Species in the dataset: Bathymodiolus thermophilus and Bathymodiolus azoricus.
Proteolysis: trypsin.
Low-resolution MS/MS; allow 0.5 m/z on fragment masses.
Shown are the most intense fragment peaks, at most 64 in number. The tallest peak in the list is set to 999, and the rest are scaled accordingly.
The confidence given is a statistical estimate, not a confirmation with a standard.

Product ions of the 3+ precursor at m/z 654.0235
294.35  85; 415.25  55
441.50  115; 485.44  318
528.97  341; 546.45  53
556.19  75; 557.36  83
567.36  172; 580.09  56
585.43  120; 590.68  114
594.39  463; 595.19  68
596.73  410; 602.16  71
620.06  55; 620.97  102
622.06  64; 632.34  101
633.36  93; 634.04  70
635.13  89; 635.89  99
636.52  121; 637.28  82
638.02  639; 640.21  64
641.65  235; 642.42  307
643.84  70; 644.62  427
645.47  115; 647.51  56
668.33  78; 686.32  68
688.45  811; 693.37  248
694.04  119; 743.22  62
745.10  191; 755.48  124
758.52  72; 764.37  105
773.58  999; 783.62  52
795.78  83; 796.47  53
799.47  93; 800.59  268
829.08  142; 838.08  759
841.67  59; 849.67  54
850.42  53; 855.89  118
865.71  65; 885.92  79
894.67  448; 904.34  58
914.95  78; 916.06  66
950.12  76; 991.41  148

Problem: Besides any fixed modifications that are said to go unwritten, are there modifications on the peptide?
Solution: No, nothing to report.

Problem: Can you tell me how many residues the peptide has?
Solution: 19 residues long.

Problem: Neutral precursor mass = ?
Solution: Using (m/z − 1.00728) × 3, the mass is 1959.049 Da.

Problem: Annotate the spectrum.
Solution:
mz,ion
485.44,y9++
528.97,y10++
594.39,y11++
638.02,y12++
688.45,y13++
745.10,y14++
838.08,y16++
894.67,y17++
596.73,y17+++
415.25,b4
585.43,b6
686.32,b7
991.41,b10
758.52,b15++
567.36,b6-H2O
755.48,b8-H2O
773.58,b8 or y15++

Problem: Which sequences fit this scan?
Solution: ATIEGLTSMSSPQLVAAKR (prob. 99%)

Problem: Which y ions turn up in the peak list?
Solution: y9, y10, y11, y12, y13, y14, y16 and y17.

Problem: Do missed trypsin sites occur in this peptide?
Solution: 1 (after K18).

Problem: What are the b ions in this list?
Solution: b4, b6, b7, b10 and b15.

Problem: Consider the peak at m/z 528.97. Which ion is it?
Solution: Assignment for m/z 528.97: y10++, i.e. the last 10 residues (SSPQLVAAKR), charge 2+.